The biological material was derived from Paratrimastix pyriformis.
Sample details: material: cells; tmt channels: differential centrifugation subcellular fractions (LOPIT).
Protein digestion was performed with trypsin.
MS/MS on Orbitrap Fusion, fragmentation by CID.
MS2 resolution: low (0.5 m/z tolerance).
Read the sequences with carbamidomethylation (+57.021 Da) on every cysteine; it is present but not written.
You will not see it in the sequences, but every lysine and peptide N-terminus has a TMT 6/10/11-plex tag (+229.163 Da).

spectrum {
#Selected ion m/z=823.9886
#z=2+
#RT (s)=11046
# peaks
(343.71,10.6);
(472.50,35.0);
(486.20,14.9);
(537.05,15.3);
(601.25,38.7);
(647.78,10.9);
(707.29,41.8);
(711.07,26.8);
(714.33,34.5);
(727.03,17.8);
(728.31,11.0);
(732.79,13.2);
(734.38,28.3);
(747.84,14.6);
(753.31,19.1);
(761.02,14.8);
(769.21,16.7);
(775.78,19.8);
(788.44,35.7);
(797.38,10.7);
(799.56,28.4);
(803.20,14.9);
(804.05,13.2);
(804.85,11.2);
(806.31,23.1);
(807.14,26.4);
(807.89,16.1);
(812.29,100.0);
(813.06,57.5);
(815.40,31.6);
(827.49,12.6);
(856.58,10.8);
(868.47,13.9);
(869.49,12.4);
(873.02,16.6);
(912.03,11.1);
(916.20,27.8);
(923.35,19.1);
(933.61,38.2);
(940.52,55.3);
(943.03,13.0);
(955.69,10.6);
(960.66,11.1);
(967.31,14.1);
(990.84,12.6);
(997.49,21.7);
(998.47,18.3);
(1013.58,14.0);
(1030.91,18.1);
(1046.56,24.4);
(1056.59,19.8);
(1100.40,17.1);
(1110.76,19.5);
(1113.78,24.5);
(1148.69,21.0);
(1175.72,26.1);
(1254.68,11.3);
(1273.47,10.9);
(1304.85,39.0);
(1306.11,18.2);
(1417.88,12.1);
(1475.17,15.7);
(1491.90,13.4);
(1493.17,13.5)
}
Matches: {"IEELLLGLFTNR": 0.99}
Modified residues: only the fixed ones; Calculated mass: 1645.9606 Da; Error: +1.2 ppm; Share of listed intensity explained: 33%; Bond coverage: 8 of 11; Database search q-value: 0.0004; Protein: 4-alpha-glucanotransferase (PAPYR_3605, A0ABQ8UQA7); Residues: 1157-1168; Species: Paratrimastix pyriformis; Precursor neutral mass: 1645.963 Da; Order not shown by the fragments: F9-R12
Identified fragments:
537.05	y4
707.29	y6
933.61	y8
1046.56	y9
1175.72	y10
1304.85	y11
472.50	b2
601.25	b3
714.33	b4
827.49	b5
940.52	b6
997.49	b7
1110.76	b8
799.56	a5
815.40	precursor-H2O++